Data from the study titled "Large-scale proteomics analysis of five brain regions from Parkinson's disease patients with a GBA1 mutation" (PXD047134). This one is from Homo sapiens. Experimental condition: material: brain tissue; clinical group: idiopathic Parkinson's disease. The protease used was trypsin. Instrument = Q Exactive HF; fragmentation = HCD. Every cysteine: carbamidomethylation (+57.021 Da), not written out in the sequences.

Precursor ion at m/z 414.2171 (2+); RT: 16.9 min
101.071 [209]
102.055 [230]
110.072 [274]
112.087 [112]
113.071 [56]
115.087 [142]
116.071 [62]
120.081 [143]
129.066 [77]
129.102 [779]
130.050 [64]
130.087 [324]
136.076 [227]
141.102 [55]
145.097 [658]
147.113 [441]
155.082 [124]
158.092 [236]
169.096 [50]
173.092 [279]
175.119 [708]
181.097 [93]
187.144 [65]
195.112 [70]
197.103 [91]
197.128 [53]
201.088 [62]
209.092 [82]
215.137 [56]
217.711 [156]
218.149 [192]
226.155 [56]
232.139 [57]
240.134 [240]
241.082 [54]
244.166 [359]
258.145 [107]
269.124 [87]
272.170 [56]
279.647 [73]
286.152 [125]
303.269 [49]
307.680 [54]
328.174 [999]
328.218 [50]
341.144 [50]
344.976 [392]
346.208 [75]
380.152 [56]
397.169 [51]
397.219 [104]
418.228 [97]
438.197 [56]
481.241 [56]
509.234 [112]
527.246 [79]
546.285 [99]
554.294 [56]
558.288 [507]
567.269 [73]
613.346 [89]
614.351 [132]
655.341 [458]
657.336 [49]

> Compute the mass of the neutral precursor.
Take the m/z, subtract 1.00728, multiply what remains by 2, and you get 826.420 Da.

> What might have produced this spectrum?
TAPPDGAAK
Confidence in the match: very strong
Alternative assignments: none found

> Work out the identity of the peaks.
129.102 [y1-H2O]; 130.087 [y1-NH3]; 145.097 [a2]; 147.113 [y1]; 155.082 [b2-H2O]; 173.092 [b2]; 218.149 [y2]; 279.647 [y6^2]; 328.174 [y7^2]; 341.144 [int(PDGA)]; 346.208 [y4]; 438.197 [int(PPDGA)]; 509.234 [int(PPDGAA)]; 558.288 [y6]; 655.341 [y7]

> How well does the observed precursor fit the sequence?
The expected m/z is 414.2165, making the error +1.4 ppm.